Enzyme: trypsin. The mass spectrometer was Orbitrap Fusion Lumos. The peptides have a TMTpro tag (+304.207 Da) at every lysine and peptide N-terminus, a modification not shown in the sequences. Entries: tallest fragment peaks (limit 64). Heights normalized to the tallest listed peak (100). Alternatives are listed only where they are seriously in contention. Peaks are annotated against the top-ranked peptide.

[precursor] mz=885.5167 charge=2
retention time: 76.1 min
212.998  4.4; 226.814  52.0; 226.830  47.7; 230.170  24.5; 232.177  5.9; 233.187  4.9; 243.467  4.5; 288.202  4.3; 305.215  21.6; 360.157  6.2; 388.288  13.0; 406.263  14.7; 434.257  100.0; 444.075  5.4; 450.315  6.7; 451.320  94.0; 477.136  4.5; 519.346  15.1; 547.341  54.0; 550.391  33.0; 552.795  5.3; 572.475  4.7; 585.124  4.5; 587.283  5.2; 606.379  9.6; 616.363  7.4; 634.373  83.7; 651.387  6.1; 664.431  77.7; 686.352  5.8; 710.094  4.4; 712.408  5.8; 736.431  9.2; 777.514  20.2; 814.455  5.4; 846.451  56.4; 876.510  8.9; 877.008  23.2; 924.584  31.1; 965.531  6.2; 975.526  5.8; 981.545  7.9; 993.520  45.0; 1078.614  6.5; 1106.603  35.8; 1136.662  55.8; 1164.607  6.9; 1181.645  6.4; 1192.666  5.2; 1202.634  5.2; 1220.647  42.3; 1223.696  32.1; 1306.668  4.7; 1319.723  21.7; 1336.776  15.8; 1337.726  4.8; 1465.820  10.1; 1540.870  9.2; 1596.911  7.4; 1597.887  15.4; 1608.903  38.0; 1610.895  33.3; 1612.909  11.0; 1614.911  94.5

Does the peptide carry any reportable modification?
The answer is no.

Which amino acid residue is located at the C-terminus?
Lysine (K)

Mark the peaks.
305.215 is tag ion; 360.157 is internal PDF; 406.263 is a1; 434.257 is b1; 451.320 is y1; 519.346 is a2; 547.341 is b2; 550.391 is y2; 587.283 is internal PDFIN; 606.379 is a3; 616.363 is b3-H2O; 634.373 is b3; 664.431 is y3; 686.352 is internal PDFINV; 777.514 is y4; 846.451 is b5; 876.510 is precursor-H2O++; 877.008 is precursor-NH3++; 924.584 is y5; 965.531 is a6; 993.520 is b6; 1078.614 is a7; 1106.603 is b7; 1136.662 is y7; 1202.634 is b8-H2O; 1220.647 is b8; 1223.696 is y8; 1319.723 is b9; 1336.776 is y9

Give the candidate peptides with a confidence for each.
EISPDFINVK, high

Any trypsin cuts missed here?
The peptide contains none.